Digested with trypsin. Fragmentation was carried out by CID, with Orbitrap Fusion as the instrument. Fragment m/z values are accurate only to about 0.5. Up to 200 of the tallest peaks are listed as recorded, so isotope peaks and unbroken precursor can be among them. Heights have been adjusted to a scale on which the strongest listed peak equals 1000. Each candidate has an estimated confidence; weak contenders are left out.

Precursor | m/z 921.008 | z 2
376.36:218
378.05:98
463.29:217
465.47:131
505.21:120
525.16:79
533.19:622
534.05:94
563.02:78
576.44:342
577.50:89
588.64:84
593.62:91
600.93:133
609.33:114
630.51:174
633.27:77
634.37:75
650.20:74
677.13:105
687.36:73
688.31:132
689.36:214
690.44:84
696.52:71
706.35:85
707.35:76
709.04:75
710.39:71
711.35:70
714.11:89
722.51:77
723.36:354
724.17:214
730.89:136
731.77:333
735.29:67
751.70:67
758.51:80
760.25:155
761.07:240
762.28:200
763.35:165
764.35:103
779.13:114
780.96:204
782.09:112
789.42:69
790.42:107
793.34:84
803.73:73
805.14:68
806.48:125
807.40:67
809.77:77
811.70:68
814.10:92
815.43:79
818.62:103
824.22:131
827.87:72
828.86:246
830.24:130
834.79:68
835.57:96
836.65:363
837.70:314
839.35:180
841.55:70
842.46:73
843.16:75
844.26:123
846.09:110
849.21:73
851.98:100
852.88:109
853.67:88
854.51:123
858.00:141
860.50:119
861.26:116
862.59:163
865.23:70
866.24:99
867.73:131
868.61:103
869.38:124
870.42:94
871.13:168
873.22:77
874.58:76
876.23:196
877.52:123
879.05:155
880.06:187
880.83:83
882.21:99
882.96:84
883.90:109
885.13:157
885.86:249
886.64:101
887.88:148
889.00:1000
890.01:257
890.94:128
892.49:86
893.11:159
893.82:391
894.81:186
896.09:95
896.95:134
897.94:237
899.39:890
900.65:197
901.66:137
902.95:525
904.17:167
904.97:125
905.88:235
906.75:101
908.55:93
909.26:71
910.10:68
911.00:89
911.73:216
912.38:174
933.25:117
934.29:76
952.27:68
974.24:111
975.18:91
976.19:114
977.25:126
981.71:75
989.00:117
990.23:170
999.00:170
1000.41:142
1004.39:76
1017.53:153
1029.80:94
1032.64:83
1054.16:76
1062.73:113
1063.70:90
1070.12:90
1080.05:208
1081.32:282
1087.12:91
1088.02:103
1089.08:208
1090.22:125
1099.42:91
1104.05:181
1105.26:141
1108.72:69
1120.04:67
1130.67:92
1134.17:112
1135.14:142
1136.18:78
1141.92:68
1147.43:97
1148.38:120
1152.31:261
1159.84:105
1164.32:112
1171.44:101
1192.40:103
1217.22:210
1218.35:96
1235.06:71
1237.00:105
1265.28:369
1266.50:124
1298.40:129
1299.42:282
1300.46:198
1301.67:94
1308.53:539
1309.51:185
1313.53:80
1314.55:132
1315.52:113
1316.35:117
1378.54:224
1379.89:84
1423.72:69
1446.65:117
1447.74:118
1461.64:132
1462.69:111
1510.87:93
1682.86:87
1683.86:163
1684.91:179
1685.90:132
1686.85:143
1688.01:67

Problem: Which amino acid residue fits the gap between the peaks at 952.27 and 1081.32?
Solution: That is a gap of 129.05, so it matches glutamate (E) (residue mass 129.04).

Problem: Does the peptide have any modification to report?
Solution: Yes, modified as follows: a TMT 6/10/11-plex tag on the N-terminus and a TMT 6/10/11-plex tag on K13.

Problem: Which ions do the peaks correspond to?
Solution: 376.36 [y1 +K[TMT6plex]] | 463.29 [y2 +S] | 576.44 [y3 +I] | 689.36 [y4 +I] | 760.25 [y5 +A] | 1017.53 [y7 +QE] | 1308.53 [y10 +GSF] | 1423.72 [y11 +D] | 1510.87 [y12 +S] | 533.19 [b3 +[TMT6plex]-TSD] | 677.13 [b5 +GS] | 824.22 [b6 +F] | 952.27 [b7 +Q] | 1081.32 [b8 +E] | 1152.31 [b9 +A] | 1265.28 [b10 +I] | 1378.54 [b11 +I] | 505.21 [a3] | 534.05 [b3 iso1] | 577.50 [y3 iso1] | 690.44 [y4 iso1] | 1309.51 [y10 iso1]

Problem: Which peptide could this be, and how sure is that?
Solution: [TMT6plex]-TSDGSFQEAIISK[TMT6plex]
Confidence: 99%

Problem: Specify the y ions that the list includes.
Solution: y1, y2, y3, y4, y5, y7, y10, y11 and y12.

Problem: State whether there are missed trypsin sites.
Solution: None present.

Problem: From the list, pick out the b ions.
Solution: b3, b5, b6, b7, b8, b9, b10 and b11.

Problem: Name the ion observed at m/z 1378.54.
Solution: The peak at m/z 1378.54 is assigned to b11, which represents the first 11 residues (TSDGSFQEAII), charge 1+.